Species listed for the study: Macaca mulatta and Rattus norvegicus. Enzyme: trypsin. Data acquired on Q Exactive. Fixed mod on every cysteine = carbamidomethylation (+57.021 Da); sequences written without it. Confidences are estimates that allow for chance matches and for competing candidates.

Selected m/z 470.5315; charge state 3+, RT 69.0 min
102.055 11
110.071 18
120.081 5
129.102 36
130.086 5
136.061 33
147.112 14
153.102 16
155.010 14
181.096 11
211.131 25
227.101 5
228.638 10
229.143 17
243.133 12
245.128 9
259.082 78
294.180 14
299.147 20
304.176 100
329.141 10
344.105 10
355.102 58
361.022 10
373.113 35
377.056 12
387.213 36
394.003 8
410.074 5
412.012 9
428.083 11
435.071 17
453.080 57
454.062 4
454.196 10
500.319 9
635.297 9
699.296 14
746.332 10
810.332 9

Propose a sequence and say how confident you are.
RFT[+79.9663]PEEEM[+15.9949]FK
How sure: confident

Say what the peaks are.
y1 at 147.112; y2 at 294.180; y5 at 699.296; b2 at 304.176; y1-H2O at 129.102; y1-NH3 at 130.086; y6-H2O at 810.332; y7-H2O(2+) at 454.196; b3-H3PO4 at 387.213; imm(E) at 102.055; imm(F) at 120.081

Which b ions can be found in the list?
b2.